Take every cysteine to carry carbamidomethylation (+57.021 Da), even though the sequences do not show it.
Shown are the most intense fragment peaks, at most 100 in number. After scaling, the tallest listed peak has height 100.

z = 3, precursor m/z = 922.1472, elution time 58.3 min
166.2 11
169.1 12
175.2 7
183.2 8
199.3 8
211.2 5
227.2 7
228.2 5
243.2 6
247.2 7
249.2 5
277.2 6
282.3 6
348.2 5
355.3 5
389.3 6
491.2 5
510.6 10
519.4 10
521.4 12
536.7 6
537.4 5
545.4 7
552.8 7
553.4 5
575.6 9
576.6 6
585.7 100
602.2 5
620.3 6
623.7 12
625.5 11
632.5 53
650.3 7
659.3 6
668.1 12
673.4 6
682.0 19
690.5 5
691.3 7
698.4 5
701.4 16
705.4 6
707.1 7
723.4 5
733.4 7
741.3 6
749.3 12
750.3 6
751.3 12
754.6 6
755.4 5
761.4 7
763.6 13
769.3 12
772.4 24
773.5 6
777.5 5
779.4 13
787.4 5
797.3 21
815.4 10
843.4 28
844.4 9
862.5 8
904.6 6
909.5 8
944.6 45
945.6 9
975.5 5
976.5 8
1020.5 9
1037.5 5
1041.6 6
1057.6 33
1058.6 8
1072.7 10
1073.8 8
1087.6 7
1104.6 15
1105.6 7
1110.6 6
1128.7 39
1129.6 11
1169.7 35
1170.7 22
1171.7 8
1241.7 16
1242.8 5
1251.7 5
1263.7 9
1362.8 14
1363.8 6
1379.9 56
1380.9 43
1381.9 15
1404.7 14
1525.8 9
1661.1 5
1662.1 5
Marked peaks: 545.4 y4 | 975.5 y8 | 1072.7 y9 | 1169.7 y10 | 585.7 y10²⁺ | 1379.9 y12 | 690.5 y12²⁺ | 1661.1 y15 | 797.3 y21³⁺ | 247.2 b2 | 491.2 b4 | 620.3 b5 | 749.3 b6 | 862.5 b7 | 976.5 b8 | 1104.6 b9 | 1110.6 b20²⁺ | 1362.8 y12-NH3 | 1128.7 y20-H2O²⁺ | 1087.6 b9-NH3 | 348.2 a3 | 750.3 b6 13C | 1073.8 y9 13C | 1105.6 b9 13C | 1170.7 y10 13C | 1363.8 y12-NH3 13C | 1380.9 y12 13C | 1662.1 y15 13C
First choice: VM(ox)EDEELNQPAIPLPPTTLDELRK
Posterior probability: 99%
Modifications: oxidation on M2
Calculated monoisotopic mass: 2763.4001 Da
Explained intensity: 39%
Bonds covered: 13 of 23
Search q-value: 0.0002
Protein match: C2 domain-containing protein (Tb07.28B13.500, Q57WH0)
Residues: 97-120
Taxon: Trypanosoma brucei
Neutral mass: 2763.420 Da
Order not shown by the fragments: V1-M2, P10-I12, P13-L14, T17-D20, E21-K24

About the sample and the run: The material is from Trypanosoma brucei. Biotin labelling (100 µM, 20 min), mitochondrial isolation, streptavidin bead pulldown, SDS-aided on-bead precipitation and trypsin digestion; nano-LC on a 65 cm CSH C18 column, Orbitrap Fusion Lumos, DDA with HCD and ion trap MS2. Sample conditions: strain: procyclic form 29-13; material: mitochondrial extract; extract: streptavidin pulldown of biotinylated proteins; genotype: RESC8-TurboID, RESC14 RNAi. Digested with trypsin. Mass spectrometer: Orbitrap Fusion Lumos. Fragmentation method: HCD. Expect fragment mass errors of up to 0.5 m/z.